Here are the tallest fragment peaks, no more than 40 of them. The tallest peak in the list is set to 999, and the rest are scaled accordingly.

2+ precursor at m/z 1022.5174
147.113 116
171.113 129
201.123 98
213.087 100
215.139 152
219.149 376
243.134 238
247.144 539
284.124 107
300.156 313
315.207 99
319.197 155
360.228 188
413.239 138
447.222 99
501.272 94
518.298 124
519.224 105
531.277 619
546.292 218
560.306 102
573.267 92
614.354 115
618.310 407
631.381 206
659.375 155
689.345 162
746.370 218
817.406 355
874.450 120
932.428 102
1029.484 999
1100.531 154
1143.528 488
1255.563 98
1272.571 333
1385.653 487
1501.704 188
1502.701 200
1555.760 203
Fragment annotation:
ion	m/z
y1	147.113
GI internal	171.113
PD internal	213.087
LE-CO internal	215.139
a2	219.149
LE internal	243.134
b2	247.144
PDA internal	284.124
LEG internal	300.156
y3	319.197
b3	360.228
LEGI internal	413.239
a5	518.298
y5	531.277
b5	546.292
y6	618.310
a6	631.381
b6	659.375
y7	689.345
y8	746.370
y9	817.406
y10	932.428
y11	1029.484
y12	1143.528
y13	1272.571
y14	1385.653
y16	1555.760
Rank 1: FVLEGILENPDAGASPDATK
Est. probability: 99%
Modifications: none
Intensity explained: 83%
Bond coverage: 16 of 19
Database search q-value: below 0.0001
Residues whose order the peaks leave open: F1-V2, P16-D17, A18-T19

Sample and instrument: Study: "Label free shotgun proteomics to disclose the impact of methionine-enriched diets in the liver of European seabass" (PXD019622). The sample was taken from Dicentrarchus labrax. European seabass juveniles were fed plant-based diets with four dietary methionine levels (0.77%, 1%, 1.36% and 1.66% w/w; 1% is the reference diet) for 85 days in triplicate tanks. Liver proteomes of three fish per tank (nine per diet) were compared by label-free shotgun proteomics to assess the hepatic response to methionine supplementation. Experimental condition: material: liver; time: 85 days of feeding. Protein cleavage by trypsin. Measurements were performed with Q Exactive as the instrument.